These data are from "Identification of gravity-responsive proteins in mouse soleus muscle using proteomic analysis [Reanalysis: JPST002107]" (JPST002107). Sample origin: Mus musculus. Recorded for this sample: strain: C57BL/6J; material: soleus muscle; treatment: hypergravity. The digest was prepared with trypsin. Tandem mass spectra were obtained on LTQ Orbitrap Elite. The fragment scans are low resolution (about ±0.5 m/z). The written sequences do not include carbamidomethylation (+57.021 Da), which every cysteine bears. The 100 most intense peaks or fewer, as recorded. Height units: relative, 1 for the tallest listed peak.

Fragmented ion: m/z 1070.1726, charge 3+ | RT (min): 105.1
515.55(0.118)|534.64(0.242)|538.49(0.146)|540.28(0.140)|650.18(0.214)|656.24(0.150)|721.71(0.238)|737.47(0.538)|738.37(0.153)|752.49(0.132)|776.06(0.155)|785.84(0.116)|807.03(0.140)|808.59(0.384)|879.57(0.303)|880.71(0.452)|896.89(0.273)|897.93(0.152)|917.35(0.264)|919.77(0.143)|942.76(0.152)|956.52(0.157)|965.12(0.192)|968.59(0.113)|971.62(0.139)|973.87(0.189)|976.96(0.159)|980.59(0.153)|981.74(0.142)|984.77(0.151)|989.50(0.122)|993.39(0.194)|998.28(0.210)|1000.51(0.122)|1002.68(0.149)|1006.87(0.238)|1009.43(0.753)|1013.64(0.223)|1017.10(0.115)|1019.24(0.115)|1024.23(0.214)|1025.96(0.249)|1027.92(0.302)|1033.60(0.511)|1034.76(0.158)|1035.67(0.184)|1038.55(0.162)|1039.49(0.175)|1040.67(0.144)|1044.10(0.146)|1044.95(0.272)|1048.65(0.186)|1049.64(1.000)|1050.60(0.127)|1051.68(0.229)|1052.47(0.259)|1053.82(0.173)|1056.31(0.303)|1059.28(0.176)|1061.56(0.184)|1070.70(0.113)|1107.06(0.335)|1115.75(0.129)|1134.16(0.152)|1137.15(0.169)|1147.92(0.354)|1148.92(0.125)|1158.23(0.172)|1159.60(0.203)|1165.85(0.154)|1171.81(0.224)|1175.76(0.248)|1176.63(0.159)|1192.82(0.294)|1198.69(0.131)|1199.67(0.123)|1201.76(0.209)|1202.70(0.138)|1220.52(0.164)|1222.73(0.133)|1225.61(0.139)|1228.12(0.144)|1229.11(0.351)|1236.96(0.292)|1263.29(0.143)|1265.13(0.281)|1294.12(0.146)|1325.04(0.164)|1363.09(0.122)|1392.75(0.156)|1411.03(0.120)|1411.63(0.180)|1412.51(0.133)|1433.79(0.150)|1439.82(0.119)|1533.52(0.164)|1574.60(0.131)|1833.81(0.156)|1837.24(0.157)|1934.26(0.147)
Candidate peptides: {"DIKEK(+43.01)LCYVALDFENEM(+15.99)ATAASSSSLEK": 0.40, "DIK(+43.01)EKLCYVALDFENEM(+15.99)ATAASSSSLEK": 0.30, "(+43.01)-DIKEKLCYVALDFENEM(+15.99)ATAASSSSLEK": 0.15}
The fragments leave the site open.
Observed mass: 3207.496 Da
Ions assigned for the leading candidate: y14^2 (721.71) | y7 (737.47) | y7 iso1 (738.37) | y8 (808.59) | y9 (879.57) | y17^2 (917.35) | y18^2 (973.87) | y10 (980.59) | y19^2 (1009.43) | y11-H2O (1033.60) | y11-H2O iso1 (1034.76) | y20-H2O^2 (1049.64) | y11 (1051.68) | b19^2 (1165.85) | y12 (1198.69) | y12 iso1 (1199.67) | b21^2 (1236.96) | b25^2 (1411.03)